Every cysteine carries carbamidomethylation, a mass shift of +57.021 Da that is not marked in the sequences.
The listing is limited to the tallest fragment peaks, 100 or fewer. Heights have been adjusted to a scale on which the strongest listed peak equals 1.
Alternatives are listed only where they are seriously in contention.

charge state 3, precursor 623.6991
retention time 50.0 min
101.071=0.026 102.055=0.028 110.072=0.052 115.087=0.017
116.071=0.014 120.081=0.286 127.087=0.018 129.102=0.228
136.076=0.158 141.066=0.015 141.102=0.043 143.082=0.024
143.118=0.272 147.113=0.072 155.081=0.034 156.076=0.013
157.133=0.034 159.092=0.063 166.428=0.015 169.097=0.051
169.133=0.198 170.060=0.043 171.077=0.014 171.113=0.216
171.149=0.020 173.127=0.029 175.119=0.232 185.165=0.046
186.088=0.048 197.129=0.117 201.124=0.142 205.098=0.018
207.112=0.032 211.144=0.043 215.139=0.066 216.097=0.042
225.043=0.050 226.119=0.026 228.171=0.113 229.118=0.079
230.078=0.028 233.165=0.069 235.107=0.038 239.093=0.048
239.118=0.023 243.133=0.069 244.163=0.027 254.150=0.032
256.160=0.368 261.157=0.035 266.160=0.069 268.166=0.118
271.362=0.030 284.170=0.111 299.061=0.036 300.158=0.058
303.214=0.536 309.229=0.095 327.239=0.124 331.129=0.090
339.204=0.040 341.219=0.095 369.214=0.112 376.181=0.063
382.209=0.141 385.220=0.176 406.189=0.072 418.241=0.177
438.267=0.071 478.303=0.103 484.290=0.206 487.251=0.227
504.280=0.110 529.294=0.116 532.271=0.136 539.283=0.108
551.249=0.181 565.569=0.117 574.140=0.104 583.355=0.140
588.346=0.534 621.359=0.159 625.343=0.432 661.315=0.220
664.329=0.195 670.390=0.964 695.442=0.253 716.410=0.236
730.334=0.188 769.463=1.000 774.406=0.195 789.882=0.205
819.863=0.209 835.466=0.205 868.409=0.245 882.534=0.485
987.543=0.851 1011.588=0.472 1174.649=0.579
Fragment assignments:
- 147.113: y1
- 284.170: y2
- 385.220: y3
- 484.290: y4
- 583.355: y5
- 670.390: y6
- 769.463: y7
- 882.534: y8
- 1011.588: y9
- 1174.649: y10
- 228.171: b2
- 327.239: b3
- 695.442: b7
- 987.543: b9
- 129.102: y1-H2O
- 266.160: y2-H2O
- 211.144: b2-NH3
- 309.229: b3-H2O
- 369.214: int PTGL
- 661.315: int PTGLYE
- 102.055: imm E
- 110.072: imm H
- 136.076: imm Y
Proposed peptide: VKVPTGLYELVSVVTHK, probability 99%
PTMs: none
Elemental formula: C87H145N21O24
Calculated monoisotopic mass: 1868.0771 Da
Cleavages seen: 12 of 16
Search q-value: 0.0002
Observed mass: 1868.075 Da

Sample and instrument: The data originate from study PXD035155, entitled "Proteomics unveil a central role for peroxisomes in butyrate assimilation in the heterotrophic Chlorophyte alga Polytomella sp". The sample is from Polytomella sp. SAG 198.80. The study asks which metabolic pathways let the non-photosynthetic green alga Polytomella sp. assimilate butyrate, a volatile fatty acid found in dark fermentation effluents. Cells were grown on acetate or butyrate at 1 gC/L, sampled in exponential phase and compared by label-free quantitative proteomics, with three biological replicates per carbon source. Sample conditions: strain: SAG 198.80; material: cells; medium: HAP medium with acetate (1 gC/L); time: exponential growth phase. Proteolytic enzyme: trypsin. The measurements were made on Q Exactive HF.